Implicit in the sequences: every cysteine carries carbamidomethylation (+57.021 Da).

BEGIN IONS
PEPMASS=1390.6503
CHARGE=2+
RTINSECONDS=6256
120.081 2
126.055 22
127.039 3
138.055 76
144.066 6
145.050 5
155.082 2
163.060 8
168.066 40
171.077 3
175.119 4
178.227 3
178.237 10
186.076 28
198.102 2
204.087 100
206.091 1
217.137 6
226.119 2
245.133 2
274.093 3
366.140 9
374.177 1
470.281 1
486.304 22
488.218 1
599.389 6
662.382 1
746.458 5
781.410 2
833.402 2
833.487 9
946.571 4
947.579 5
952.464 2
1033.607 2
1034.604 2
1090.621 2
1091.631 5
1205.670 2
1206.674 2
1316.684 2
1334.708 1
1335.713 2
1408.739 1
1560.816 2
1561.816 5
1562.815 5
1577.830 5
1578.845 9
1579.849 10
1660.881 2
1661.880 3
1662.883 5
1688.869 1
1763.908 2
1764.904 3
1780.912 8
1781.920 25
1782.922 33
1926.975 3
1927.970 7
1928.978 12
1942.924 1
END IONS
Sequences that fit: {"MIENGSLSFLPTLR with an N-glycan of about 1200 Da, composition not settled, taking the precursor as the M+2 isotope peak": "90%"}
Peak assignments: 175.119 (y1), 486.304 (y4), 599.389 (y5), 746.458 (y6), 833.487 (y7), 946.571 (y8), 1033.607 (y9), 1090.621 (y10), 245.133 (b2), 374.177 (b3), 488.218 (b4), 1316.684 (y12-NH3), 217.137 (a2), 138.055 (HexNAc fragment), 144.066 (HexNAc fragment), 168.066 (HexNAc-2H2O), 186.076 (HexNAc-H2O), 204.087 (HexNAc), 366.140 (HexHexNAc), 1577.830 (Y0), 1780.912 (Y1), 1926.975 (Y1+Fuc), 120.081 (F immonium), 1034.604 (y9 isotope)

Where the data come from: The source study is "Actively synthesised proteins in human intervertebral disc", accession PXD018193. Material from Homo sapiens was analysed. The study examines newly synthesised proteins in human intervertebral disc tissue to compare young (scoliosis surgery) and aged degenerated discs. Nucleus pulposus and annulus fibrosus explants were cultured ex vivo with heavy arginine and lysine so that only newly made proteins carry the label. The peptides come from proteins digested with trypsin. Precursors were fragmented using HCD; instrument: Orbitrap Fusion Lumos.